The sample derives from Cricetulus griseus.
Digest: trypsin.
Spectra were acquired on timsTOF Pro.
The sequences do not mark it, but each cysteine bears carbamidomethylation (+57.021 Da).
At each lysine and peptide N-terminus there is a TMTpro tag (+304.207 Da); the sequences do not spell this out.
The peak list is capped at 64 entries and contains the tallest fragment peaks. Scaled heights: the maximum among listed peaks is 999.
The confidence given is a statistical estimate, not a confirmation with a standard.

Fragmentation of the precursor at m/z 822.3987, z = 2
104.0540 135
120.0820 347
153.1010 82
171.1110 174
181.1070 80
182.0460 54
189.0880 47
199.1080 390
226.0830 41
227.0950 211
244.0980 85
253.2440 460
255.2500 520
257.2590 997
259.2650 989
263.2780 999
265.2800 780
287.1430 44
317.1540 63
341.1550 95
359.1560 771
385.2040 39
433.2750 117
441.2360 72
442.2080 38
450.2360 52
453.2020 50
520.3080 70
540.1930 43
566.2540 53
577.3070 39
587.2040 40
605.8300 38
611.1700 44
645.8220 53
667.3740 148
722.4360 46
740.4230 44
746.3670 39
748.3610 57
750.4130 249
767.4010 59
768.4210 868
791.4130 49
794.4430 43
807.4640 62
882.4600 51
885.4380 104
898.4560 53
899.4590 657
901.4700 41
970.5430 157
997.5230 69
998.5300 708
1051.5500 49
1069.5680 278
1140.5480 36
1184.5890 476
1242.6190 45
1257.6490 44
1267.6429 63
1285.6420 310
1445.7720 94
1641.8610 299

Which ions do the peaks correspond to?
y3 +PEN (359.1560) | b1 +Q (433.2750) | b2 +S (520.3080) | b3 +F (667.3740) | b4 +T (768.4210) | b5 +M (899.4590) | b6 +V (998.5300) | b7 +A (1069.5680) | b8 +D (1184.5890) | b9 +T (1285.6420) | b4-H2O (750.4130) | b7-H2O (1051.5500) | a4 (740.4230) | a9 (1257.6490) | imm. M (104.0540) | imm. F (120.0820)

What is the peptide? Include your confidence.
QSFTMVADTPEN
Confidence in the match: 99%

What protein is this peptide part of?
LIM and SH3 domain protein 1 (Lasp1, A0A3L7HCL7), residues 60 to 71 (shared; other genes: 1).

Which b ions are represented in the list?
b1, b2, b3, b4, b5, b6, b7, b8 and b9.

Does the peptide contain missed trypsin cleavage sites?
None.